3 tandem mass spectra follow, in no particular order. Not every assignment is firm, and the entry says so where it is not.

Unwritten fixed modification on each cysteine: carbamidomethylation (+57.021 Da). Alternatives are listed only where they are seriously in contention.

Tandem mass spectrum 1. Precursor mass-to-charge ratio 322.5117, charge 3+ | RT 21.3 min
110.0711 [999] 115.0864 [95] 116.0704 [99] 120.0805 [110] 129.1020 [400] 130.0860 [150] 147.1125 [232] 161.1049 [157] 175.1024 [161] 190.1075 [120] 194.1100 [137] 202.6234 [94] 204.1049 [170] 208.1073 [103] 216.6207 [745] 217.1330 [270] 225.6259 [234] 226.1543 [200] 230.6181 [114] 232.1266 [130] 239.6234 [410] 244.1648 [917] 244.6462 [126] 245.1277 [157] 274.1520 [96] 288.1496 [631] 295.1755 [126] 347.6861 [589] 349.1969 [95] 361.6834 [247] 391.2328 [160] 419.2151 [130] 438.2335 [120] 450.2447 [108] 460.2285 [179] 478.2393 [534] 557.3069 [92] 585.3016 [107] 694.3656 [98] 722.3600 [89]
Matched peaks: {"y1": 147.1125, "y2": 244.1648, "y3": 391.2328, "y4 2+": 244.6462, "b3": 478.2393, "b3 2+": 239.6234, "b4 2+": 288.1496, "b5": 722.3600, "b5 2+": 361.6834, "y1-H2O": 129.1020, "y1-NH3": 130.0860, "y2-H2O": 226.1543, "b3-H2O": 460.2285, "b3-H2O 2+": 230.6181, "a3": 450.2447, "a5": 694.3656, "int PF-CO": 217.1330, "int PF": 245.1277, "immonium F": 120.0805}
Candidate sequences:
1. WKYPFPK [80%]

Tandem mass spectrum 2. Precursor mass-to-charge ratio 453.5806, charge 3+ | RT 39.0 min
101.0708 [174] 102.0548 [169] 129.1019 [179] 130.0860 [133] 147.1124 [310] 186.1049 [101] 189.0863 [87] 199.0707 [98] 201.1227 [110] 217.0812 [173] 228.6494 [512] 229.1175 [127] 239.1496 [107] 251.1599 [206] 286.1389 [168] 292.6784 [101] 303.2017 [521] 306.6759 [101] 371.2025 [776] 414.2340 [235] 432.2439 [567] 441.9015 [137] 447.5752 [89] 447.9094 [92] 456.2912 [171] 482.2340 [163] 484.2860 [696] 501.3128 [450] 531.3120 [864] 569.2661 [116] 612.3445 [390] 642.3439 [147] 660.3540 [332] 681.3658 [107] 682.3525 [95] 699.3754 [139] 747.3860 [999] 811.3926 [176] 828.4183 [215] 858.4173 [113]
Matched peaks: {"y1": 147.1124, "y5": 531.3120, "y6": 660.3540, "y7": 747.3860, "b6": 612.3445, "b6 2+": 306.6759, "b7": 699.3754, "b8": 828.4183, "y1-H2O": 129.1019, "y1-NH3": 130.0860, "y6-H2O": 642.3439, "b2-NH3": 239.1496, "b7-H2O": 681.3658, "b7-NH3": 682.3525, "b8-NH3": 811.3926, "parent-H2O 3+": 447.5752, "int SE-CO": 189.0863, "int SE-H2O": 199.0707, "int SE": 217.0812, "int SPT": 286.1389, "immonium E": 102.0548, "parent-H2O 3+ isotope": 447.9094}
Candidate sequences:
1. VRSPTASELAAEK [70%]

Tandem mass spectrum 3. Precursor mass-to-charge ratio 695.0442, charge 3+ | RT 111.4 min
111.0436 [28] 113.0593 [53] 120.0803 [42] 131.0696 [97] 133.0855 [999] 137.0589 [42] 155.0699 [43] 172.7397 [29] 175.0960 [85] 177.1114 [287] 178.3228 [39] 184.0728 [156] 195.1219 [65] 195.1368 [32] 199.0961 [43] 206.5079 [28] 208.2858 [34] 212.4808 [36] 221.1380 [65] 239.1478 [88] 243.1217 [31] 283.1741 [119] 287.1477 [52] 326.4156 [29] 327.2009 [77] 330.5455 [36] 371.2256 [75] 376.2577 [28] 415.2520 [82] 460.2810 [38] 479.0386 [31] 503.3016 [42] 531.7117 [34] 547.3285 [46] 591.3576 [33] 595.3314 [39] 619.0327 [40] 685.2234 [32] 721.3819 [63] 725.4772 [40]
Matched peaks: no assignments
Candidate sequences: no peptide assigned

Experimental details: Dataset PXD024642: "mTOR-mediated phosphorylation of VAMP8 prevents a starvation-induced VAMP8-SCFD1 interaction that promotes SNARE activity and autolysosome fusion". The sample analysed here came from Homo sapiens. The sample was digested using trypsin. Precursors were fragmented using HCD; instrument: LTQ Orbitrap.